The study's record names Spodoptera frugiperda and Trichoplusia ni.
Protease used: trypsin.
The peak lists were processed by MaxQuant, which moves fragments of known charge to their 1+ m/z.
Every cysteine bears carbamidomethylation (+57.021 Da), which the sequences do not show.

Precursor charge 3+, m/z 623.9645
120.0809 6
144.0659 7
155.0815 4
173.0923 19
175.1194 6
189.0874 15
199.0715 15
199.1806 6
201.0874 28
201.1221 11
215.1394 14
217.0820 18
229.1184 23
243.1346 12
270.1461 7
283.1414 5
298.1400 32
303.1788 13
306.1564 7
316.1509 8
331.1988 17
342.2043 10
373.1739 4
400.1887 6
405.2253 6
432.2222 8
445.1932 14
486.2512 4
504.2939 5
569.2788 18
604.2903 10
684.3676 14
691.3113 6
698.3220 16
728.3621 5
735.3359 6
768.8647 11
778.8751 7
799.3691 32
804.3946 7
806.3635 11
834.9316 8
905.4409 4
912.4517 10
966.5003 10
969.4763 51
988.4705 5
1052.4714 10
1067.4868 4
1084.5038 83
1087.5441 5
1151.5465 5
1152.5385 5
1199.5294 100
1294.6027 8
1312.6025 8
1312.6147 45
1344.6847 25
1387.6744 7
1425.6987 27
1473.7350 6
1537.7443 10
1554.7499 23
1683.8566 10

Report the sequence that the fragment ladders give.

The precursor sits at m/z 623.9645 with charge 3+, so the neutral mass is 1868.872 Da.

y ladder as read from the C-terminus, with water plus a proton (19.018) as the base:
y1 175.1194: +156.1016 = R
y2 303.1788: +128.0594 = Q
y3 432.2222: +129.0434 = E
y4 569.2788: +137.0566 = H
y5 698.3220: +129.0432 = E
y6 799.3691: +101.0471 = T
y7 912.4517: +113.0826 = L/I
y8 969.4763: +57.0246 = G
y9 1084.5038: +115.0275 = perhaps D
y10 1199.5294: +115.0256 = D
y11 1312.6147: +113.0853 = L/I
y12 1425.6987: +113.0840 = L/I
y13 1554.7499: +129.0512 = E
The last y ion falls 315.13 short of MH+, which corresponds to a mass that would fit E + W

b-ion ladder, read starting at the N-terminus, from a single proton (1.007):
b2 217.0820: +216.0747 = a mass that would fit D + T, or E + S
b3 316.1509: +99.0689 = V
b4 445.1932: +129.0423 = E

Putting the steps together: <216.0747>VELLD<115.0275>GLTEHEQR. This is not a full sequence. L stands for leucine or isoleucine, which have the same mass.

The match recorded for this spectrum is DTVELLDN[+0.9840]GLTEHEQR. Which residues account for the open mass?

Gap 216.0747 -> DT (216.075)
Gap 115.0275 -> N[+0.9840] (115.027)
The whole peptide comes to 1868.875 Da, against 1868.872 measured.

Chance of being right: 99%
Identified fragments: 1199.53 (y10), 1084.50 (y9), 969.48 (y8), 1312.61 (y11), 298.14 (b3-H2O), 799.37 (y6), 1425.70 (y12), 229.12 (int. VE), 1554.75 (y13), 217.08 (b2), 569.28 (y4), 698.32 (y5), 189.09 (a2), 199.07 (b2-H2O), 445.19 (b4), 215.14 (int. LT), 303.18 (y2), 243.13 (int. EL), 768.86 (y13-H2O^2), 201.12 (int. TV), 342.20 (int. VEL), 912.45 (y7), 1294.60 (y11-H2O), 432.22 (y3), 316.15 (b3), 400.19 (y6^2), 175.12 (y1)